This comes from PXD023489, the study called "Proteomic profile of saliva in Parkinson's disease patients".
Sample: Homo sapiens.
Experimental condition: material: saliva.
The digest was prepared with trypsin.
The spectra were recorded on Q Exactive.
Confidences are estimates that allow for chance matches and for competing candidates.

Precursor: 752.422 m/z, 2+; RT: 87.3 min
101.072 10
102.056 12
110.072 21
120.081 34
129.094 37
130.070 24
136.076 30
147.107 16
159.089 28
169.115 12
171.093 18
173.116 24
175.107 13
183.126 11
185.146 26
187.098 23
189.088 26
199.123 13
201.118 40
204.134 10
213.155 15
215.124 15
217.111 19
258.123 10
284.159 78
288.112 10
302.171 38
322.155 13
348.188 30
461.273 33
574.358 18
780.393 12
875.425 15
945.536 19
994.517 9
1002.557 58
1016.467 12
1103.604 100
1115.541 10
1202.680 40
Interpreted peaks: b2 189.088, y2 204.134, b3-H2O 284.159, b3 302.171, y4 348.188, y5 461.273, y6 574.358, y10 945.536, y11 1002.557, y12 1103.604, y13 1202.680
Suggested sequence: TSIVTGGSNIILGSGK - firm, 99%
Matched intensity: 46% | Protein's organism: Homo sapiens | Neutral mass: 1502.829 Da | Cleavage: one end was not made by the enzyme | Residues the ladder does not order: T1-S2, G7-I10, G13-S14, G15-K16